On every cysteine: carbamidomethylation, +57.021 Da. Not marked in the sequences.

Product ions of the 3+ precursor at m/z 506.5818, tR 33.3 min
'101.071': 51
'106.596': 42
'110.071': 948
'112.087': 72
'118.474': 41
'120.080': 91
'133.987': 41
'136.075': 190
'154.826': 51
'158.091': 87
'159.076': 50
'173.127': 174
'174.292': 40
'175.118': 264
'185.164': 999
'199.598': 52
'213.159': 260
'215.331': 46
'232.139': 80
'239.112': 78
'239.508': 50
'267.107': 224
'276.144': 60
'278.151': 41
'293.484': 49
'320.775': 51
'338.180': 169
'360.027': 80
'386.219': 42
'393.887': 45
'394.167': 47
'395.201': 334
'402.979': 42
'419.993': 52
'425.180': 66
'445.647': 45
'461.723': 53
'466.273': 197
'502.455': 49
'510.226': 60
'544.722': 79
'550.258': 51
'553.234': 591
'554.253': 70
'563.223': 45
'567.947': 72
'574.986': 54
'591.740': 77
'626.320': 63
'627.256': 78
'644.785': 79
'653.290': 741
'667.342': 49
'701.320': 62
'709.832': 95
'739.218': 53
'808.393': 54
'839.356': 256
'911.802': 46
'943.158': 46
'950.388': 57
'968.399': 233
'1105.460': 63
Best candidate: VITVHESQNDYGR, probability 0.99
PTMs: none | Elemental formula: C64H100N20O23 | Calculated mass: 1516.7270 Da | Precursor error: -2.3 ppm | Bond coverage: 9 of 12 | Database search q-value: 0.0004 | From protein: threonine--tRNA ligase (bma-tars-1, A0A0H5S0T2) | Location: 595-607 | Order taken from the database: T3-V4, S7-N9
Annotated peaks:
- 101.071: Q immonium
- 110.071: H immonium
- 112.087: R-NH3 immonium
- 136.075: Y immonium
- 158.091: y1-NH3
- 175.118: y1
- 185.164: a2
- 213.159: b2
- 232.139: y2
- 239.112: internal HE-CO
- 267.107: internal HE
- 338.180: internal TVH
- 395.201: y3
- 510.226: y4
- 544.722: y9-NH3²⁺
- 553.234: y9²⁺
- 653.290: y11²⁺
- 701.320: y12-NH3²⁺
- 709.832: y12²⁺
- 839.356: y7
- 950.388: y8-H2O
- 968.399: y8
- 1105.460: y9

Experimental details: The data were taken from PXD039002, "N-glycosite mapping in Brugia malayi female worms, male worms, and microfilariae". The sample derives from Brugia malayi. Sample conditions: material: whole worms; time: adult female; treatment: PNGase F deglycosylation in 18O water; extract: total tryptic peptides (no enrichment). Protease: trypsin. Fragmentation by HCD; spectra measured on Q Exactive.